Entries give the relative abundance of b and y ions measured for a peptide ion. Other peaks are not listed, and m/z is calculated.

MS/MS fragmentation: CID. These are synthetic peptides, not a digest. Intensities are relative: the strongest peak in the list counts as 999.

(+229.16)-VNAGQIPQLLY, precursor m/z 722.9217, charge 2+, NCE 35
295.165	38	y2
633.361	848	y5
699.399	94	b5
746.445	75	y6
812.483	999	b6
1037.594	38	b8
1150.678	94	b9

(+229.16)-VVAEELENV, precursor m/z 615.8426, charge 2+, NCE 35
232.129	257	y2
329.239	114	b1
361.172	114	y3
428.307	114	b2
474.256	86	y4
499.344	200	b3
603.298	57	y5
628.387	200	b4
732.341	29	y6
757.429	542	b5
803.378	29	y7
870.513	742	b6
902.447	114	y8
999.556	999	b7
1113.599	57	b8

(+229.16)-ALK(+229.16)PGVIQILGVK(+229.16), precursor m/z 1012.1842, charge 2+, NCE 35
301.207	40	b1
376.276	340	y1
414.291	80	b2
475.344	40	y2
512.850	20	b6^2
532.366	220	y3
549.876	20	y8^2
569.392	30	b7^2
626.913	40	y10^2
633.421	210	b8^2
645.450	190	y4
689.963	90	b9^2
746.505	30	b10^2
758.534	100	y5
771.549	879	b3
775.016	180	b11^2
805.542	150	y11^2
824.550	80	b12^2
862.084	130	y12^2
868.602	30	b4
886.592	90	y6
925.624	50	b5
999.676	60	y7
1024.692	70	b6
1098.745	60	y8
1137.776	120	b7
1155.766	40	y9
1252.819	999	y10
1265.835	100	b8
1378.919	130	b9
1492.003	200	b10
1549.024	50	b11
1610.077	40	y11
1648.093	160	b12
1723.161	30	y12

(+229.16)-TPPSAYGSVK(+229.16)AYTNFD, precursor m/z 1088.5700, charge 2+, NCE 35
331.218	40	b1
612.355	20	b4
637.335	10	y9^2
659.267	20	y5
683.393	30	b5
723.922	70	b10^2
730.304	30	y6
759.440	130	b11^2
782.896	40	y12^2
826.412	40	y13^2
840.972	170	b12^2
846.456	50	b6
874.938	50	y14^2
891.496	130	b13^2
903.477	40	b7
923.465	999	y15^2
948.517	180	b14^2
990.509	70	b8
1022.051	440	b15^2
1186.631	20	y8
1273.663	30	y9
1330.684	80	y10
1446.836	20	b10
1493.747	40	y11
1564.785	30	y12
1651.817	30	y13
1748.869	30	y14
1845.922	170	y15

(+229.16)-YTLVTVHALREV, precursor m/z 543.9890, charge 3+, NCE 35
362.709	540	y6^2
403.230	108	y3
412.243	135	y7^2
462.767	378	y8^2
494.281	216	b2
512.301	189	y9^2
516.314	540	y4
522.308	459	b7^2
557.827	135	b8^2
587.351	999	y5
607.365	351	b3
614.369	81	b9^2
619.367	27	y11^2
692.419	81	b10^2
706.434	297	b4
724.410	864	y6
756.940	54	b11^2
807.481	324	b5
823.478	108	y7
906.550	297	b6
924.526	81	y8

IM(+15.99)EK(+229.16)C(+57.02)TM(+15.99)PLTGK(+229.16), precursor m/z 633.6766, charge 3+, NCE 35
261.127	10	b2
372.744	290	y5^2
374.217	30	b4^2
376.276	80	y1
390.169	10	b3
433.297	450	y2
446.262	80	y6^2
454.233	30	b5^2
496.786	50	y7^2
504.756	60	b6^2
534.345	609	y3
576.801	60	y8^2
578.274	899	b7^2
626.800	20	b8^2
647.429	50	y4
683.343	529	b9^2
733.866	270	b10^2
744.482	999	y5
747.427	50	b4
755.430	20	y9^2
762.377	30	b11^2
819.952	60	y10^2
891.517	70	y6
893.469	10	y11^2
907.458	30	b5
992.565	20	y7
1008.506	60	b6
1155.541	160	b7

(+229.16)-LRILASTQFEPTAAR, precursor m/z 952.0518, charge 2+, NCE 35
317.193	10	y3
343.254	40	b1
499.355	110	b2
515.294	749	y5
556.853	70	b8^2
612.439	20	b3
630.387	70	b9^2
644.336	30	y6
694.909	310	b10^2
725.523	50	b4
743.435	70	b11^2
780.928	60	y14^2
791.405	60	y7
793.959	100	b12^2
796.561	60	b5
829.477	120	b13^2
864.996	180	b14^2
883.593	20	b6
919.463	150	y8
984.640	40	b7
1020.511	60	y9
1107.543	110	y10
1112.699	110	b8
1178.580	150	y11
1259.767	120	b9
1291.664	190	y12
1388.810	999	b10
1404.748	200	y13
1586.910	20	b12
1657.948	40	b13
1728.985	190	b14

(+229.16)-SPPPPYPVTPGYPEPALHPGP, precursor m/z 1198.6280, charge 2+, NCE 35
407.204	10	y4
688.378	60	y7
868.477	50	b6
914.473	50	y9
943.478	170	y18^2
992.004	90	y19^2
1040.531	999	y20^2
1064.059	160	b18^2
1064.598	130	b8
1112.586	30	b19^2
1134.558	20	y11
1141.096	50	b20^2
1165.646	90	b9
1231.611	70	y12
1262.698	10	b10
1332.658	20	y13
1482.783	70	b12
1528.779	60	y15
1708.878	40	b14
1788.896	10	y17
1885.948	30	y18
1983.001	20	y19
1990.052	30	b17

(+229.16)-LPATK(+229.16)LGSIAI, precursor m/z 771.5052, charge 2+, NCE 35
316.223	20	y3
343.254	450	b1
485.328	100	b5^2
511.344	30	b3
541.871	130	b6^2
570.381	130	b7^2
600.382	170	y10^2
612.392	20	b4
613.897	609	b8^2
670.439	500	b9^2
705.958	999	b10^2
930.619	40	y7
969.650	50	b5
1031.666	50	y8
1082.734	10	b6
1102.703	20	y9
1199.756	919	y10

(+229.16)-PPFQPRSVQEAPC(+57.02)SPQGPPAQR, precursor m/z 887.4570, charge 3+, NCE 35
284.664	32	y5^2
313.174	16	y6^2
374.215	32	y3
377.204	32	y7^2
425.730	32	y8^2
469.246	16	y9^2
471.267	48	y4
476.782	97	b6^2
520.298	64	b7^2
549.261	16	y10^2
568.320	113	y5
569.832	81	b8^2
571.344	48	b3
597.788	145	y11^2
625.342	210	y6
633.306	145	y12^2
697.828	81	y13^2
698.383	999	b10^2
699.403	435	b4
733.901	467	b11^2
753.400	64	y7
761.857	97	y14^2
782.428	129	b12^2
796.456	113	b5
811.391	32	y15^2
850.453	564	y8
854.907	677	y16^2
862.443	338	b13^2
905.959	193	b14^2
932.958	64	y17^2
937.485	258	y9
954.485	48	b15^2
981.484	145	y18^2
1018.515	322	b16^2
1039.589	129	b7
1045.513	32	y19^2
1047.025	548	b17^2
1095.552	48	b18^2
1097.516	177	y10
1138.657	48	b8
1144.078	32	b19^2
1167.574	935	y21^2
1179.597	226	b20^2
1194.568	758	y11
1243.626	725	b21^2
1265.606	532	y12
1266.716	210	b9
1394.648	81	y13
1395.758	113	b10
1466.795	145	b11
1522.707	48	y14
1708.807	48	y16
1810.911	16	b14

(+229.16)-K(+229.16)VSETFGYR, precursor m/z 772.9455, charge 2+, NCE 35
338.182	30	y2
395.204	70	y3
430.201	20	y7^2
451.789	180	b4^2
479.735	40	y8^2
502.313	200	b5^2
542.272	120	y4
575.847	180	b6^2
587.428	559	b1
604.358	739	b7^2
643.320	999	y5
685.890	569	b8^2
686.497	470	b2
773.529	10	b3
859.394	310	y7
902.571	789	b4
958.463	509	y8
1003.619	150	b5
1150.687	120	b6
1207.709	190	b7
1370.772	430	b8